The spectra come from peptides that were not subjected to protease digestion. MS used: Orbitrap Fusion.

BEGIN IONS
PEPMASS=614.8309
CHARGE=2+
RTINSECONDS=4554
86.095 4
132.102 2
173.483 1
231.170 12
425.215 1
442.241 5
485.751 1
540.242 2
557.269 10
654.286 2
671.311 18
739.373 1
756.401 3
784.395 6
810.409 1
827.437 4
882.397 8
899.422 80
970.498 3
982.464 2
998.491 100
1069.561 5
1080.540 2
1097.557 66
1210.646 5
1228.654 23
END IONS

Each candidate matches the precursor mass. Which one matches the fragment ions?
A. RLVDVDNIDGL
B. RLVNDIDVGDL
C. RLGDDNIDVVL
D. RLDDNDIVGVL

Answer: C
Counting the matched b and y ions gives 2 for A, 2 for B, 9 for C and 4 for D.

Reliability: confident, 99%
Labelled peaks: Imm-L/I 86.095; y1 132.102; y2 231.170; b4-NH3 425.215; b4 442.241; b5-NH3 540.242; b5 557.269; b6-NH3 654.286; b6 671.311; a7 756.401; b7 784.395; b8-NH3 882.397; b8 899.422; a9 970.498; b9 998.491; a10 1069.561; b10-NH3 1080.540; b10 1097.557; precursor 1228.654